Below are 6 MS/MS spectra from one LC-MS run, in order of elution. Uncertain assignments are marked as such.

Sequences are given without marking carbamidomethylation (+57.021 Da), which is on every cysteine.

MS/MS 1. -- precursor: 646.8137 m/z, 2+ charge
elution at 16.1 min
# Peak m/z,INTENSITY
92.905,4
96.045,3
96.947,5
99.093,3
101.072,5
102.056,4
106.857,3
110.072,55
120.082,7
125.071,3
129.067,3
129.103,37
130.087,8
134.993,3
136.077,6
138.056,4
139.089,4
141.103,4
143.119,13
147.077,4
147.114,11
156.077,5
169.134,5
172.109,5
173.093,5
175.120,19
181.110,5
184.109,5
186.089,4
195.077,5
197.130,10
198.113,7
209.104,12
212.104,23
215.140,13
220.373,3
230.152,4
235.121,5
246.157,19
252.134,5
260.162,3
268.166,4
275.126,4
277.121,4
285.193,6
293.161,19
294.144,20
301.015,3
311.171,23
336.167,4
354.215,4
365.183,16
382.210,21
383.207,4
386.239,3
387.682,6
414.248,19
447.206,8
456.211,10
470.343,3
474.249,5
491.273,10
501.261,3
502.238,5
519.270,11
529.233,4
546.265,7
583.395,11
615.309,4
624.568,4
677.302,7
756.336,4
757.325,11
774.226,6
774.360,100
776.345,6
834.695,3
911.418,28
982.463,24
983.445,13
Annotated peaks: {"y1+": 175.120, "y6+": 546.265, "y7+": 677.302, "y8+": 774.360, "y8++": 387.682, "y9+": 911.418, "y9++": 456.211, "y10+": 982.463, "b2+": 212.104, "b3+": 311.171, "b4+": 382.210, "b5+": 519.270, "y6-NH3+": 529.233, "y8-NH3+": 757.325, "y9-H2O++": 447.206, "b2-NH3+": 195.077, "b3-H2O+": 293.161, "b3-NH3+": 294.144, "b4-NH3+": 365.183, "b5-H2O+": 501.261, "b5-NH3+": 502.238, "a2+": 184.109, "a4+": 354.215, "a5+": 491.273, "internal PV-CO": 169.134, "internal AH-CO": 181.110, "internal PV": 197.130, "internal AH": 209.104, "internal HP": 235.121, "internal PVA": 268.166, "Imm-H": 110.072}
Peptide call: NPVAHPMGGGE[+14.0157]GR (low) or NPVAHPMGGGEGR[+14.0157] (very low)
Too few site-determining ions to place the modification firmly.

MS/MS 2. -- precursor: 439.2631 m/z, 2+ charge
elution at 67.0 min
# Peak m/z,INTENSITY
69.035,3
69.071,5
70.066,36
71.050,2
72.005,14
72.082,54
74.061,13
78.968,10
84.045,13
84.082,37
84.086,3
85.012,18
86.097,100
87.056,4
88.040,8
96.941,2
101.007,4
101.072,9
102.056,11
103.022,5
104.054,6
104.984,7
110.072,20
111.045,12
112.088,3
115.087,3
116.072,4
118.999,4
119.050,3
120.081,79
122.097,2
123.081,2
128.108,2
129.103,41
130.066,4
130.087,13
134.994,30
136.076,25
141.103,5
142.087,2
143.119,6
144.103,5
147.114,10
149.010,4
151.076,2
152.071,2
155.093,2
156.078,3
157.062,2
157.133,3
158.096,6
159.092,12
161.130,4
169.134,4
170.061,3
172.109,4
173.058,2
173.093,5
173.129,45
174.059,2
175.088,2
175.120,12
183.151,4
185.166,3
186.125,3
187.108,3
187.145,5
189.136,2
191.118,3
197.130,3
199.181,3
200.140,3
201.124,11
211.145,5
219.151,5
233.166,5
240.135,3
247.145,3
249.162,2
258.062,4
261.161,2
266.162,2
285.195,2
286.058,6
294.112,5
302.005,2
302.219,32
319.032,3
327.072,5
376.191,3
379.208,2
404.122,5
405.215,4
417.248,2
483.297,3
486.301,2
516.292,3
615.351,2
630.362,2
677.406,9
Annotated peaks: no assignments
Peptide call: none found

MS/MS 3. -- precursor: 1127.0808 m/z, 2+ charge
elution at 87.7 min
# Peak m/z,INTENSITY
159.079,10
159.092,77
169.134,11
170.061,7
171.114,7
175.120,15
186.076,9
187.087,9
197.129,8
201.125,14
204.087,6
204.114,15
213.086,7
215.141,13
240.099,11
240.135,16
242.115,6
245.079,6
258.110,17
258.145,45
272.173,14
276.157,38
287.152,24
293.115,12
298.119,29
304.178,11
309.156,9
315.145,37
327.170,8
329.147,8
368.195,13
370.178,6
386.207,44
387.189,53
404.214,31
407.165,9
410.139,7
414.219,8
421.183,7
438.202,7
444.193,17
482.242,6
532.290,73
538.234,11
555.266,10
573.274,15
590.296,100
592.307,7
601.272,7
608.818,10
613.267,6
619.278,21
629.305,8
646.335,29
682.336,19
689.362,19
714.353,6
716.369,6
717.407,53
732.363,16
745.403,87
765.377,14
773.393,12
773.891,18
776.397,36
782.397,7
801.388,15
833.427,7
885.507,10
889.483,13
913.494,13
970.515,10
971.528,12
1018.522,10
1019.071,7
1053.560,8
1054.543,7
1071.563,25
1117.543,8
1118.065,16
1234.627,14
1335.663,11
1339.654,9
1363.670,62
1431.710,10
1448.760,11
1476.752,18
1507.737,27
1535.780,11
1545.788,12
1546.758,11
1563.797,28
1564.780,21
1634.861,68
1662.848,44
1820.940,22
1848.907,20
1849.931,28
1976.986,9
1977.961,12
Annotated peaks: {"y2+": 276.157, "y3+": 404.214, "y4+": 590.296, "y5+": 689.362, "y6+": 776.397, "y7+": 889.483, "y8+": 1018.522, "y11+": 1339.654, "y13+": 1507.737, "b2+": 304.178, "b4+": 532.290, "b5+": 646.335, "b6+": 745.403, "b8+": 913.494, "b9+": 970.515, "b10+": 1071.563, "b11+": 1234.627, "b12+": 1363.670, "b12++": 682.336, "b13+": 1476.752, "b14+": 1563.797, "b14++": 782.397, "b15+": 1662.848, "b17+": 1976.986, "y2-H2O+": 258.145, "y3-H2O+": 386.207, "y3-NH3+": 387.189, "y4-NH3+": 573.274, "b2-NH3+": 287.152, "b5-NH3+": 629.305, "b10-H2O+": 1053.560, "b10-NH3+": 1054.543, "b11-H2O++": 608.818, "b14-H2O+": 1545.788, "b14-NH3+": 1546.758, "b14-H2O++": 773.393, "b14-NH3++": 773.891, "a6+": 717.407, "a13+": 1448.760, "a15+": 1634.861, "precursor-NH3++": 1118.065, "internal GT": 159.079, "internal VP-CO": 169.134, "internal VP": 197.129, "internal IS": 201.125, "internal QE-H2O": 240.099, "internal QE": 258.110, "internal YE": 293.115, "internal WQ": 315.145, "internal PAGT": 327.170, "internal DNV": 329.147, "internal VWQ": 414.219, "internal WQE": 444.193, "internal PAGTYE": 619.278, "Imm-W": 159.092}
Peptide call: FRIDNVPAGTYEISVWQEK picked at isotope +1 (high)

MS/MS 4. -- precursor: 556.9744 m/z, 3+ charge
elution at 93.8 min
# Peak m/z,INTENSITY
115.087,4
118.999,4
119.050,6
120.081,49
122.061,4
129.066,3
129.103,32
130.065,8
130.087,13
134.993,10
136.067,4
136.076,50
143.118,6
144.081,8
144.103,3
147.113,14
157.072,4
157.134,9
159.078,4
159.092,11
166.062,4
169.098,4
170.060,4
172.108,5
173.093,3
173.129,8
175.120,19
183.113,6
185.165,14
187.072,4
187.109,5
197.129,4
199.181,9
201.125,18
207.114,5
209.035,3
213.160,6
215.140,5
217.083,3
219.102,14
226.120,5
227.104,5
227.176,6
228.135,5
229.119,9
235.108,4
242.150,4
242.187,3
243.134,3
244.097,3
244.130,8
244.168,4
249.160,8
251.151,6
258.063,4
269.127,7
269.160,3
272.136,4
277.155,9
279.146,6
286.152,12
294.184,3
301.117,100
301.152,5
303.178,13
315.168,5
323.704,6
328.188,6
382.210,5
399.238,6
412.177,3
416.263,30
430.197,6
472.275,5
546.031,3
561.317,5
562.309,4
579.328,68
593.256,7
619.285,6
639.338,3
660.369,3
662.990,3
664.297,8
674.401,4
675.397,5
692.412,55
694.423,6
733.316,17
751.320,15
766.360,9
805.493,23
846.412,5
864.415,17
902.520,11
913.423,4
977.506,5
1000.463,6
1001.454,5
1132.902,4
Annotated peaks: {"y2+": 303.178, "y3+": 416.263, "y4+": 579.328, "y5+": 692.412, "y6+": 805.493, "b2+": 244.130, "b3+": 315.168, "b4+": 430.197, "b5+": 593.256, "b6+": 664.297, "b8+": 864.415, "b9+": 977.506, "y1-NH3+": 172.108, "y2-NH3+": 286.152, "y3-NH3+": 399.238, "y4-H2O+": 561.317, "b2-H2O+": 226.120, "b2-NH3+": 227.104, "b7-H2O+": 733.316, "Imm-Y": 136.076}
Peptide call: KDADYASILLYLNR[+14.0157] (medium)

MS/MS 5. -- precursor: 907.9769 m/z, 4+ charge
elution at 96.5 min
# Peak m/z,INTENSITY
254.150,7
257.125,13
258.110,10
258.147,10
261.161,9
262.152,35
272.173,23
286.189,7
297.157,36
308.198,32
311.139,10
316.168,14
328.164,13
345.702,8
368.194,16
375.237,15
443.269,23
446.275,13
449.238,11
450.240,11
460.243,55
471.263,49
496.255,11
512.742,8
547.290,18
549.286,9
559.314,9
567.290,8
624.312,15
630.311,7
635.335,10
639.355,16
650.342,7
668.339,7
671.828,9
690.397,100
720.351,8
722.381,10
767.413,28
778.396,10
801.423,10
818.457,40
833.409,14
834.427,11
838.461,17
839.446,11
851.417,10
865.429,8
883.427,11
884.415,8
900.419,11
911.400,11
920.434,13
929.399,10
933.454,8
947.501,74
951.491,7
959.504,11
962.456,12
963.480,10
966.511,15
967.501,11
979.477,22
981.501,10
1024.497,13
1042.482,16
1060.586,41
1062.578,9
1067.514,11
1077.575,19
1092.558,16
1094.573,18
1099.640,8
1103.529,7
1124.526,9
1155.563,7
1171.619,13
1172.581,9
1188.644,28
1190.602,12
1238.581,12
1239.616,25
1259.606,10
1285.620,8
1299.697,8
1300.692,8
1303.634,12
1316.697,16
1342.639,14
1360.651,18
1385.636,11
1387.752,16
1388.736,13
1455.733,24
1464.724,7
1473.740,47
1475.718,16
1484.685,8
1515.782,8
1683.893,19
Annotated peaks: {"y2+": 262.152, "y3+": 375.237, "y4+": 446.275, "y6+": 690.397, "y6++": 345.702, "y7+": 818.457, "y8+": 947.501, "y9+": 1060.586, "y10+": 1188.644, "y11+": 1316.697, "y12+": 1387.752, "y15+": 1683.893, "y19++": 1077.575, "b3+": 258.147, "b12+": 1259.606, "b12++": 630.311, "b13+": 1360.651, "b14+": 1473.740, "b16++": 834.427, "y7-NH3+": 801.423, "y10-NH3+": 1171.619, "y11-NH3++": 650.342, "b4-H2O+": 297.157, "b13-H2O+": 1342.639, "b13-H2O++": 671.828, "b14-H2O+": 1455.733, "internal QQ": 257.125, "internal EQ": 258.110, "internal IPP": 308.198, "internal PFA": 316.168, "internal QAQ": 328.164, "internal PAQA": 368.194, "internal PPLY": 471.263, "internal PAQAQ": 496.255, "internal PAQAQQ": 624.312, "internal PPLYPA": 639.355}
Peptide call: GISGYSQTISHQTIPPLYPAQAQQIEQPFAISR picked at isotope +2 (high)

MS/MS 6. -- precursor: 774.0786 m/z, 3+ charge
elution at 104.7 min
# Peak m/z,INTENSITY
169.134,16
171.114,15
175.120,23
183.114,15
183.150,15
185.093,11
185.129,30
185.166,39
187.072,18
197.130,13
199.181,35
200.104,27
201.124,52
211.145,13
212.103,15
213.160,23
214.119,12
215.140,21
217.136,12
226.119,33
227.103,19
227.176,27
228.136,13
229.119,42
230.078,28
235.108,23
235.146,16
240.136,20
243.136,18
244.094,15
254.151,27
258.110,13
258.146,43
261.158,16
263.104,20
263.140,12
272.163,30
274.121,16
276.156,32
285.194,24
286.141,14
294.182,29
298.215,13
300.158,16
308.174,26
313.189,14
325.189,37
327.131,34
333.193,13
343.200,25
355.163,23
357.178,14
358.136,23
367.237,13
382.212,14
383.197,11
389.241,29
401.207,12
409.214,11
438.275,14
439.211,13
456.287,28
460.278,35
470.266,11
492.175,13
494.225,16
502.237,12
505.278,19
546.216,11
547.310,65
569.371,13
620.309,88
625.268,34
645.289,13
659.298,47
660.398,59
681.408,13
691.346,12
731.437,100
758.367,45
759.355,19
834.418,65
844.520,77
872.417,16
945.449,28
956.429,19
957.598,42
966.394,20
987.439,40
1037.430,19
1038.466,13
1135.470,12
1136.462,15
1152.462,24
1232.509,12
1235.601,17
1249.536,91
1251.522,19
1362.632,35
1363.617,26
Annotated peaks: {"y2+": 276.156, "y3+": 389.241, "y4+": 460.278, "y5+": 547.310, "y6+": 660.398, "y7+": 731.437, "y8+": 844.520, "y9+": 957.598, "b2+": 171.114, "b3+": 308.174, "b4+": 439.211, "b6+": 659.298, "b7+": 758.367, "b8+": 872.417, "b9+": 987.439, "b9++": 494.225, "b11+": 1249.536, "b11++": 625.268, "b12+": 1362.632, "y2-H2O+": 258.146, "b11-NH3+": 1232.509, "internal AIS-H2O": 254.151, "internal AIS": 272.163, "internal ILA": 298.215, "internal AISA": 343.200, "internal SALE": 401.207, "internal NDFD": 492.175}
Peptide call: IGHMGYVNDFDIILAISALEK picked at isotope +1 (high)

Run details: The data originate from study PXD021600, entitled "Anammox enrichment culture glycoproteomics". The study covers Candidatus Kuenenia stuttgartensis and Candidatus Brocadia sapporoensis. Conditions of this sample: material: enrichment culture biomass. Digestion of the proteins employed trypsin. Data were collected with HCD fragmentation on Q Exactive.